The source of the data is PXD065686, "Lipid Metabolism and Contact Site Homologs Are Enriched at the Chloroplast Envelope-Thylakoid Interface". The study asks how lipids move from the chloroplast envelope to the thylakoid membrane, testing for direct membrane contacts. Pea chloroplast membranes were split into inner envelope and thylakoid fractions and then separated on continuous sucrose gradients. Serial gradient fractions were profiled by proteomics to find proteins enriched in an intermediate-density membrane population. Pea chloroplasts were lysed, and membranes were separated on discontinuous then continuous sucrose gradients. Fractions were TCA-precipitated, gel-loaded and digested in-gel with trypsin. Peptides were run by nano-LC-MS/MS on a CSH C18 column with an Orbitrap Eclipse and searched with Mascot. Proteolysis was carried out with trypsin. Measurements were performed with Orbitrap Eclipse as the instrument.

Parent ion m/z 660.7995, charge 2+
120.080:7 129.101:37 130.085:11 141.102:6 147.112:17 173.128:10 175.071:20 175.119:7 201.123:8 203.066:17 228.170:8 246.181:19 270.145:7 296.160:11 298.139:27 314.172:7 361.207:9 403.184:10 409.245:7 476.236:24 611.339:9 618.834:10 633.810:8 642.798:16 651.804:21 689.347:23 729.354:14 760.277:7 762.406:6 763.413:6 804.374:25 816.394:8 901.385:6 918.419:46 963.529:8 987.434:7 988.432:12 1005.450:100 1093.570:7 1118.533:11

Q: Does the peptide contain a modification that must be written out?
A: No modification to report.

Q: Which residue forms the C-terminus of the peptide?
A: Lysine, symbol K.

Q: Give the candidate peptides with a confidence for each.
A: DSLSNDNVDDVK
Posterior probability: 0.99

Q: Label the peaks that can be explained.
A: 147.112 is y1 | 246.181 is y2 | 361.207 is y3 | 476.236 is y4 | 689.347 is y6 | 804.374 is y7 | 918.419 is y8 | 1005.450 is y9 | 1118.533 is y10 | 203.066 is b2 | 403.184 is b4 | 129.101 is y1-H2O | 130.085 is y1-NH3 | 228.170 is y2-H2O | 901.385 is y8-NH3 | 987.434 is y9-H2O | 988.432 is y9-NH3 | 298.139 is b3-H2O | 175.071 is a2 | 173.128 is SL-CO internal | 201.123 is SL internal